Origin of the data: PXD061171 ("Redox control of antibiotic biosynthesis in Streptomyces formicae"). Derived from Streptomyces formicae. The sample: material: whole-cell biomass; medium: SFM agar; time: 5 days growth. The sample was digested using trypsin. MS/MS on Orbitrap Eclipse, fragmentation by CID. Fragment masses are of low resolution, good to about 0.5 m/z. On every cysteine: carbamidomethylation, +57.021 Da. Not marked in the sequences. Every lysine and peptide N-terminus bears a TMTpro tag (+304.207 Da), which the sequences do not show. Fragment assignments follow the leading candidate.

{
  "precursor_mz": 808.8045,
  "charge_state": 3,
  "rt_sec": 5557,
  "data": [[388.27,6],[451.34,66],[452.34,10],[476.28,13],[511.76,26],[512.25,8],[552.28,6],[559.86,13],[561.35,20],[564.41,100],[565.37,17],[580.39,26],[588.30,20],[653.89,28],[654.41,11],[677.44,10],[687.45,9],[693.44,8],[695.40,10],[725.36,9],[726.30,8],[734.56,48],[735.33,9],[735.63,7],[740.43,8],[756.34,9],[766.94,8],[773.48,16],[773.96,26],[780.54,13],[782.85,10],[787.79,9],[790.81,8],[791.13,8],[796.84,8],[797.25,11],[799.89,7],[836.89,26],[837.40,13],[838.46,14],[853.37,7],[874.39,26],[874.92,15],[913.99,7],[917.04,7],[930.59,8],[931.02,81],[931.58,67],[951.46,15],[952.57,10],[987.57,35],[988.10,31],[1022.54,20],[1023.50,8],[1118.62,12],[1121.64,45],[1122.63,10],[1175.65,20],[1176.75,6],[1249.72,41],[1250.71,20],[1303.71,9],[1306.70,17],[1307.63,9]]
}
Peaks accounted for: y1 = 451.34; y2 = 564.41; y3 = 677.44; y4 = 734.56; y8 = 1118.62; y8++ = 559.86; y9 = 1175.65; y9++ = 588.30; y10 = 1303.71; b3 = 654.41; b4 = 725.36; b5 = 838.46; b6 = 951.46; b7 = 1022.54; b8 = 1121.64; b9 = 1249.72; b10 = 1306.70; b10++ = 653.89; b12++ = 766.94; b15++ = 874.39; b16++ = 931.02; b17++ = 987.57; b14-H2O++ = 836.89; y1 isotope = 452.34; y2 isotope = 565.37; b6 isotope = 952.57; b7 isotope = 1023.50; b8 isotope = 1122.63; y9 isotope = 1176.75; b9 isotope = 1250.71; b10 isotope = 1307.63
Proposed peptide: DAYALLAVQGPESAGILK - 0.99
Formula: C98[13C]14H184N22[15N]4O32 | Theoretical neutral mass: 2423.3921 Da | Precursor error: -0.2 ppm | Share of listed intensity explained: 63% | Backbone bonds with an ion: 13 of 17 | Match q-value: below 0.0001